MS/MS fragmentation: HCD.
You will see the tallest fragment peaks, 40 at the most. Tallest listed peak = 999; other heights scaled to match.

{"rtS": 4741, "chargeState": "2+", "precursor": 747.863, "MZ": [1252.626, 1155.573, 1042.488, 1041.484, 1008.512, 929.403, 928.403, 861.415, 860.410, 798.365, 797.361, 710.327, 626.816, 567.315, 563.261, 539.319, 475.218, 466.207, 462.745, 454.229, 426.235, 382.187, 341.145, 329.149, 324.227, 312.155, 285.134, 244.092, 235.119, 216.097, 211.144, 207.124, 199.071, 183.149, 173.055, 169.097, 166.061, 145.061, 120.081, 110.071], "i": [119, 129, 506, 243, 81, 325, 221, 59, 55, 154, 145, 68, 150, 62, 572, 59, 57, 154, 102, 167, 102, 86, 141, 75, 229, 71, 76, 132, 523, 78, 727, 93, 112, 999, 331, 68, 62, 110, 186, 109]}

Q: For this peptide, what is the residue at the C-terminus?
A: Residue: tyrosine (Y).

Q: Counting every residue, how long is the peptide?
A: Residue count: 13.

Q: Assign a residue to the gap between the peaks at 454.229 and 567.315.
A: The separation is 113.086, consistent with leucine or isoleucine (L/I) at residue mass 113.084.

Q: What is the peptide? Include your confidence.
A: N(deam)GAPIIMSFPHFY
ID confidence: 0.99
Lower-ranked matches: -

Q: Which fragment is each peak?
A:
- y4, 563.261
- b2, 173.055
- y8, 1041.484
- PII internal, 324.227
- y7, 928.403
- imm. F, 120.081
- b5, 454.229
- y3, 466.207
- y6, 797.361
- b4, 341.145
- b3, 244.092
- a2, 145.061
- imm. H, 110.071
- a5, 426.235
- FPH internal, 382.187
- a3, 216.097
- y2, 329.149
- y5, 710.327
- b6, 567.315
- a6, 539.319

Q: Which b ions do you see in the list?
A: b2, b3, b4, b5 and b6.